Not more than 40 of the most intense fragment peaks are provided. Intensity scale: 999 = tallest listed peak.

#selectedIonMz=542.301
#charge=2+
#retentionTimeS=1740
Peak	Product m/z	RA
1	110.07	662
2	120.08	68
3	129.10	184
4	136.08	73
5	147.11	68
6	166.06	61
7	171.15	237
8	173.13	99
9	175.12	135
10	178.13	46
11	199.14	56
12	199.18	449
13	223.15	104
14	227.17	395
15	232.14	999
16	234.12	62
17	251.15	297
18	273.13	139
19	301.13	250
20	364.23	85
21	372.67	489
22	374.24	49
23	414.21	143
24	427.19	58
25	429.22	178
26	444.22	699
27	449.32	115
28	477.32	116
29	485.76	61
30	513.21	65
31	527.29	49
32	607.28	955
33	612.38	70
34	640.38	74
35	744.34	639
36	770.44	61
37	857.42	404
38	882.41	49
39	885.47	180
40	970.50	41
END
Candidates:
  LLLHYPDGR 99%
Theoretical neutral mass: 1082.5873 Da
Source protein: Isoform 2 of Sarcalumenin (SRL, Q86TD4-1)
Neutral mass: 1082.587 Da
Stretches of unproven order: P6-D7
Annotated peaks:
| m/z | ion |
|---|---|
| 175.12 | y1 |
| 232.14 | y2 |
| 444.22 | y4 |
| 607.28 | y5 |
| 744.34 | y6 |
| 372.67 | y6(2+) |
| 857.42 | y7 |
| 429.22 | y7(2+) |
| 970.50 | y8 |
| 485.76 | y8(2+) |
| 227.17 | b2 |
| 477.32 | b4 |
| 640.38 | b5 |
| 427.19 | y4-NH3 |
| 199.18 | a2 |
| 449.32 | a4 |
| 612.38 | a5 |
| 223.15 | internal-LH-CO |
| 251.15 | internal-LH |
| 273.13 | internal-HY-CO |
| 301.13 | internal-HY |
| 364.23 | internal-LLH |
| 414.21 | internal-LHY |
| 513.21 | internal-HYPD |
| 527.29 | internal-LLHY |
| 110.07 | Imm-H |
| 136.08 | Imm-Y |

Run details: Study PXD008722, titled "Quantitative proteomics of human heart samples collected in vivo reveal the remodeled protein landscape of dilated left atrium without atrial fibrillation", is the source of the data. Taxon: Homo sapiens. The digestion used trypsin. Measured on Q Exactive (HCD).